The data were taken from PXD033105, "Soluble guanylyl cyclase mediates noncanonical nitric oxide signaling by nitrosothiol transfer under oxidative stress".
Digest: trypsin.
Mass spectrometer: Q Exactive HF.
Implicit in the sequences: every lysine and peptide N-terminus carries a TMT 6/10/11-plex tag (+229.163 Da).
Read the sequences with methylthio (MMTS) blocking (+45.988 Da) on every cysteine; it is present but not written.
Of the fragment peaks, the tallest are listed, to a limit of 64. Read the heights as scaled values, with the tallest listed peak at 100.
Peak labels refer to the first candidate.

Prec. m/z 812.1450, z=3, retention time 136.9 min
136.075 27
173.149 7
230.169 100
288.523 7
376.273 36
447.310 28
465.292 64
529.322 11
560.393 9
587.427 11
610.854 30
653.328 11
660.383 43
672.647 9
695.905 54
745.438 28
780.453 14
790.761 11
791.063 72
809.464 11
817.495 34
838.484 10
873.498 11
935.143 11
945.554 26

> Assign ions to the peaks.
376.273 is y1; 447.310 is y2; 560.393 is y3; 817.495 is y6; 945.554 is y7; 587.427 is b1; 465.292 is b4++; 529.322 is b5++; 610.854 is b6++; 660.383 is b7++; 695.905 is b8++; 745.438 is b9++; 809.464 is b10++; 873.498 is b12++; 136.075 is imm. Y; 230.169 is tag ion

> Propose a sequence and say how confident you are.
{"KINDQYVAVQGAELAK": "99%"}

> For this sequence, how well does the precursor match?
Computed m/z 812.1473, giving -2.8 ppm error.